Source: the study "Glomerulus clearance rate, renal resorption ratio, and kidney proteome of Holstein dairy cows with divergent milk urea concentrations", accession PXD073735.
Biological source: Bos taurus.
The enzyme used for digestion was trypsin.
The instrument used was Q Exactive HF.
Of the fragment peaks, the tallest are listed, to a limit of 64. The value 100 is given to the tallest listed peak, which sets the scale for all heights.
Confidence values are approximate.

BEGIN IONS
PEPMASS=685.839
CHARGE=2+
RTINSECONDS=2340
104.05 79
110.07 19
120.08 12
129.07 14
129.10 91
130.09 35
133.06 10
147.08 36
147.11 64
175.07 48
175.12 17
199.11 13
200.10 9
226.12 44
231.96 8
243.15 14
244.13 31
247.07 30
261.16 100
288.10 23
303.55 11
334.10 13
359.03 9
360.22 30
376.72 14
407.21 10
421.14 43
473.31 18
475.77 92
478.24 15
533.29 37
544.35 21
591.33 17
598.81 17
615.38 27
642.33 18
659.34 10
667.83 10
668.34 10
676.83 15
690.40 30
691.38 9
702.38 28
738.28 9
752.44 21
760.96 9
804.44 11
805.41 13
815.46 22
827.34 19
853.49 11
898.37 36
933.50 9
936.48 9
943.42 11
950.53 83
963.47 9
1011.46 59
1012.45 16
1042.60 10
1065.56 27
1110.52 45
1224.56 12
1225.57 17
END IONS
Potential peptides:
- SSMDPTHAALVNK [99%]
Modified residues: none
Chemical formula: C57H95N17O20S
Intensity explained: 79%
Bond coverage: 12 of 12
Residues the ladder does not order: none
Assigned peaks: imm M (104.05), imm H (110.07), y1-H2O (129.10), y1-NH3 (130.09), a2 (147.08), y1 (147.11), b2 (175.07), int PT (199.11), y2-H2O (243.15), y2-NH3 (244.13), int MD (247.07), y2 (261.16), b3-H2O (288.10), int SMD (334.10), y3 (360.22), y7++ (376.72), b4 (421.14), y4 (473.31), y9++ (475.77), int PTHAA (478.24), y10++ (533.29), y5 (544.35), int PTHAAL (591.33), y11++ (598.81), y6 (615.38), y12++ (642.33), prec-H2O++ (676.83), b7-H2O (738.28), y7 (752.44), b8 (827.34), y8 (853.49), b9 (898.37), y9-NH3 (933.50), y9 (950.53), b10 (1011.46), y10 (1065.56), b11 (1110.52), b12 (1224.56), b12 isotope (1225.57)